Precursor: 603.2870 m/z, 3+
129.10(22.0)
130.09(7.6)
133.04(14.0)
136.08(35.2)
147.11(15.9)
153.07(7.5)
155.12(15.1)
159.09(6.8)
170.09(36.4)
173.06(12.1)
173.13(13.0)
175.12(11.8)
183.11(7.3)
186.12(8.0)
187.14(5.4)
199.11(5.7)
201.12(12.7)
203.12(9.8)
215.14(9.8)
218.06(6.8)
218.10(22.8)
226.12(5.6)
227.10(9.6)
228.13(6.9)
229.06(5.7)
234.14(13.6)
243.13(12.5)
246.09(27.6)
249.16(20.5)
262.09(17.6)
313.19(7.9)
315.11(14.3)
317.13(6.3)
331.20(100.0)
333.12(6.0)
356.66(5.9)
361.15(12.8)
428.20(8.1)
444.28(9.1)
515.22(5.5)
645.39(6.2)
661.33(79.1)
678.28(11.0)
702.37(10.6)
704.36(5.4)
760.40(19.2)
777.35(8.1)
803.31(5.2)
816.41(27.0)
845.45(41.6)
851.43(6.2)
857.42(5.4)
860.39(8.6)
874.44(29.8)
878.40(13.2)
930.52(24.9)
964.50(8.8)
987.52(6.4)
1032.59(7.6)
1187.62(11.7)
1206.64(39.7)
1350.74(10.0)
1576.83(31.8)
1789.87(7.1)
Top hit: NMSLGGTC(+57.02)LNVGC(+57.02)IPSK [secure]
PTMs: carbamidomethylation on C8 and carbamidomethylation on C13 | Elemental formula: C73H126N22O25S3 | Theoretical neutral mass: 1806.8427 Da | Precursor error: -1.9 ppm | Share of listed intensity explained: 43% | Cleavages seen: 10 of 16 | Source protein: Dihydrolipoyl dehydrogenase (NEMVEDRAFT_v1g177276, A7RFT6) | Location: 75-91
Peak annotations:
129.10(22.0) [y1-H2O]
130.09(7.6) [y1-NH3]
133.04(14.0) [C(cam) immonium]
136.08(35.2) [none]
147.11(15.9) [y1]
153.07(7.5) [none]
155.12(15.1) [none]
159.09(6.8) [none]
170.09(36.4) [none]
173.06(12.1) [none]
173.13(13.0) [none]
175.12(11.8) [none]
183.11(7.3) [none]
186.12(8.0) [none]
187.14(5.4) [none]
199.11(5.7) [none]
201.12(12.7) [none]
203.12(9.8) [none]
215.14(9.8) [none]
218.06(6.8) [none]
218.10(22.8) [a2]
226.12(5.6) [none]
227.10(9.6) [none]
228.13(6.9) [LGG internal]
229.06(5.7) [b2-NH3]
234.14(13.6) [y2]
243.13(12.5) [none]
246.09(27.6) [b2]
249.16(20.5) [none]
262.09(17.6) [none]
313.19(7.9) [y3-H2O]
315.11(14.3) [b3-H2O]
317.13(6.3) [VGC(+57.02) internal]
331.20(100.0) [y3]
333.12(6.0) [b3]
356.66(5.9) [none]
361.15(12.8) [none]
428.20(8.1) [b4-H2O]
444.28(9.1) [y4]
515.22(5.5) [none]
645.39(6.2) [none]
661.33(79.1) [y6]
678.28(11.0) [none]
702.37(10.6) [none]
704.36(5.4) [none]
760.40(19.2) [y7]
777.35(8.1) [none]
803.31(5.2) [b8-H2O]
816.41(27.0) [none]
845.45(41.6) [none]
851.43(6.2) [none]
857.42(5.4) [y8-NH3]
860.39(8.6) [none]
874.44(29.8) [y8]
878.40(13.2) [none]
930.52(24.9) [none]
964.50(8.8) [none]
987.52(6.4) [y9]
1032.59(7.6) [none]
1187.62(11.7) [none]
1206.64(39.7) [none]
1350.74(10.0) [none]
1576.83(31.8) [none]
1789.87(7.1) [none]

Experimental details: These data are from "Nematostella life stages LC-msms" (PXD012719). The analysed material came from Nematostella vectensis. Digested with trypsin. Mass spectrometer: Q Exactive. Peaks come from MaxQuant's processed lists, in which most multiply charged fragments are given as 1+.